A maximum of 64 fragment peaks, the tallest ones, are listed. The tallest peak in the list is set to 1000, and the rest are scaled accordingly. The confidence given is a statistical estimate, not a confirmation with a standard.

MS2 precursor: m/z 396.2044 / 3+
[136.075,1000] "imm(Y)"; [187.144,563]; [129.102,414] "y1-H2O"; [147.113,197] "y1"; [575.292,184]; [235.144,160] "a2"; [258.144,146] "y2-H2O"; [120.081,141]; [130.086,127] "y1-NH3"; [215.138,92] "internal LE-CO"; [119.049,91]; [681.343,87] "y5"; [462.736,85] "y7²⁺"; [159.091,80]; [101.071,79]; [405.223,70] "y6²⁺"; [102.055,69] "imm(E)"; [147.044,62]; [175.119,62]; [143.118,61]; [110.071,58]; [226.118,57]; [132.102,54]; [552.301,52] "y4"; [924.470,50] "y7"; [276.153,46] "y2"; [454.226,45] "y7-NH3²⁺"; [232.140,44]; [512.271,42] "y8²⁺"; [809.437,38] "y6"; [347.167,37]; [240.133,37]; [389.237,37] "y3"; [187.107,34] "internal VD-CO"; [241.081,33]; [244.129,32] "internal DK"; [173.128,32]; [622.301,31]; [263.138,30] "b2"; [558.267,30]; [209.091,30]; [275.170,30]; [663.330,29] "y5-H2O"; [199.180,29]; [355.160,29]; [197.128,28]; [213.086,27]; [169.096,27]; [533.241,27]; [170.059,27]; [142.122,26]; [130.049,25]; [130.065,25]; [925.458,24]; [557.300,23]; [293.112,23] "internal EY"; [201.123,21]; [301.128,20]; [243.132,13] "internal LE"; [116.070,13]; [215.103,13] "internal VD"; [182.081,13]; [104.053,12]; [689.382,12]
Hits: {"YVDKEYLEK": "confident"}
PTMs: none
Molecular formula: C55H83N11O18
Monoisotopic mass: 1185.5918 Da
Error: -0.3 ppm
Backbone bonds with an ion: 8 of 8
Protein match: Outer dynein arm-docking complex subunit 4 (ODAD4, Q96NG3)
Species: Homo sapiens
Neutral mass: 1185.591 Da
Order taken from the database: none

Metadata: Organism of origin: Homo sapiens. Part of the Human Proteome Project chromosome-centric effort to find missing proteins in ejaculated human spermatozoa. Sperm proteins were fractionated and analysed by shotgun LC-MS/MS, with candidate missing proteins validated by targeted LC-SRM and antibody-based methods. Recorded for this sample: material: ejaculated spermatozoa. MS/MS fragmentation: HCD.